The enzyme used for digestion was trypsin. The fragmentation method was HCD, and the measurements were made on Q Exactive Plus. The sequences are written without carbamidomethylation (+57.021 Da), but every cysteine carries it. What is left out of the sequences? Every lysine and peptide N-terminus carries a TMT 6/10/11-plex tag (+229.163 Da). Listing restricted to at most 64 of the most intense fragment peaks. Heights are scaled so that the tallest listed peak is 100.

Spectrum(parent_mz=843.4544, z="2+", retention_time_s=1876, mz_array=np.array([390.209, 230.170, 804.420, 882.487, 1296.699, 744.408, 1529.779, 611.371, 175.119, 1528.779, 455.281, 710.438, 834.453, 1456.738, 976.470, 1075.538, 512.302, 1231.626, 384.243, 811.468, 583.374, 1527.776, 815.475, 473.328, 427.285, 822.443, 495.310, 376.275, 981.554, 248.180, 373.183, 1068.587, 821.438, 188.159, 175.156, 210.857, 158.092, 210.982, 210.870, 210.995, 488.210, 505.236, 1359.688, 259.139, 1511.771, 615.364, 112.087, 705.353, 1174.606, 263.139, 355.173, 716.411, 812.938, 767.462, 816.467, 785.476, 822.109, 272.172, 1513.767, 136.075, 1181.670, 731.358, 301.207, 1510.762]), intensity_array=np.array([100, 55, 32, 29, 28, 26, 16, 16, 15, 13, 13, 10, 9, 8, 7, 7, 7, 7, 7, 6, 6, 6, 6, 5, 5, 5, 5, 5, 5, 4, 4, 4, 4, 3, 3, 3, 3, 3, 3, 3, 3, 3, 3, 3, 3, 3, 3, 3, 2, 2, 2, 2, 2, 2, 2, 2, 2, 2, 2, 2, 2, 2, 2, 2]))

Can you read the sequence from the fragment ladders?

The precursor's neutral mass is 1684.894 Da, given m/z 843.4544 and charge 2+.

y series, C-terminal residue first, counted from water plus a proton (19.018):
y1 175.119: +156.101 = R
y(n) 390.209: +215.090 = tentatively N + T, or Q + S, order unknown
y(n) 505.236: +115.027 = D
y(n) 705.353: +200.117 = tentatively L/I + S, or T + V, order unknown
y(n) 804.420: +99.067 = V
y(n) 976.470: +172.050 = tentatively D + G, order unknown
y(n) 1075.538: +99.068 = V
y(n) 1174.606: +99.068 = V
y(n) 1231.626: +57.020 = G
y(n) 1359.688: +128.062 = tentatively Q, or A + G, order unknown
From the end of the y ladder to the whole peptide (MH+): 326.21 = P with the terminal +229.16

b series read N-terminus first; origin at a proton (1.007):
b2 384.243: +383.236 = tentatively G + P, after taking off the terminal +229.16, order unknown
b3 455.281: +71.038 = A
b4 512.302: +57.021 = G
b5 611.371: +99.069 = V
b6 710.438: +99.067 = V
b7 767.462: +57.024 = G
b8 882.487: +115.025 = D
b9 981.554: +99.067 = V
b10 1068.587: +87.033 = S
b11 1181.670: +113.083 = L/I
b12 1296.699: +115.029 = D

The complement of y 1359.688 lies 57.02 from b 384.243: G

Reading, N- to C-terminus: PGAGVVGDVSLD[gap 215.090]R (unresolved stretches are given as masses). I and L are not distinguished.

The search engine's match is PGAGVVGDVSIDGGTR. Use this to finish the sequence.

215.090 Da is GGT, whose residues add up to 215.091.
Peptide mass: 1684.895 Da (calculated).

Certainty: 0.99
Assignments: 112.087 = R-NH3 immonium; 158.092 = y(1)-NH3; 175.119 = y(1); 230.170 = intact tag; 259.139 = y(2)-NH3; 373.183 = y(4)-NH3; 384.243 = b(2); 390.209 = y(4); 427.285 = a(3); 455.281 = b(3); 488.210 = y(5)-NH3; 505.236 = y(5); 512.302 = b(4); 583.374 = a(5); 611.371 = b(5); 705.353 = y(7); 710.438 = b(6); 767.462 = b(7); 804.420 = y(8); 834.453 = parent-H2O^2; 882.487 = b(8); 976.470 = y(10); 981.554 = b(9); 1068.587 = b(10); 1075.538 = y(11); 1174.606 = y(12); 1181.670 = b(11); 1231.626 = y(13); 1296.699 = b(12); 1359.688 = y(15)